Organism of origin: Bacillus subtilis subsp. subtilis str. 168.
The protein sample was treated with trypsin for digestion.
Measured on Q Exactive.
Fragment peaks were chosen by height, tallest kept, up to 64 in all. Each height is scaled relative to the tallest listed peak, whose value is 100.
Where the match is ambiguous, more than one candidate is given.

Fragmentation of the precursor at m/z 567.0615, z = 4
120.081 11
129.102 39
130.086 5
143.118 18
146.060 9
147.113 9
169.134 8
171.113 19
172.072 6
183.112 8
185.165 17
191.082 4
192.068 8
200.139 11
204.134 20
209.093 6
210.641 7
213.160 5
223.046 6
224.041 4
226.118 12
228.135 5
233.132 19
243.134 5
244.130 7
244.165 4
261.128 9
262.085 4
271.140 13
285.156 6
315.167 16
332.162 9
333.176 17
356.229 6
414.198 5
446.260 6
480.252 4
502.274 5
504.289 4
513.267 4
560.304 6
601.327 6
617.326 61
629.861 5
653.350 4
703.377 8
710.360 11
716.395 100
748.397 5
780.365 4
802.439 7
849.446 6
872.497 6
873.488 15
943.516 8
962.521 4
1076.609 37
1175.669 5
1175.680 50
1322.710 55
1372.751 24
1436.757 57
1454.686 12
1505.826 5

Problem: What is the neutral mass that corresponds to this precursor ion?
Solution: 2264.217 Da. Working: subtract the proton mass 1.00728 from the m/z, then multiply by 4.

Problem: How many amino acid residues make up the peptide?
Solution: 20 residues long.

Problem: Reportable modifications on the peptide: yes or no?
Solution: Yes, record oxidation on M11.

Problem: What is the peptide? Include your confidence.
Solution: RRPRPNVAEVM(+15.99)NIVGNIEGK
How sure: 99%
Not ruled out: -

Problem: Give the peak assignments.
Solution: 147.113 y1 +K; 204.134 y2 +G; 333.176 y3 +E; 446.260 y4 +I; 560.304 y5 +N; 617.326 y6 +G; 716.395 y7 +V; 943.516 y9 +NI; 1076.609 b9; 1175.680 b10 +V; 1322.710 b11 +M(+15.99); 1436.757 b12 +N; 129.102 y1-H2O; 130.086 y1-NH3; 315.167 y3-H2O; 653.350 b11-NH3²⁺; 1372.751 b12-CH4SO; 710.360 b12-NH3²⁺; 143.118 int VA-CO; 171.113 int VA; 172.072 int GN; 185.165 int IV-CO; 200.139 int NI-CO; 213.160 int IV; 228.135 int NI; 243.134 int IE; 262.085 int M(+15.99)N; 271.140 int VGN; 285.156 int NVA; 414.198 int NVAE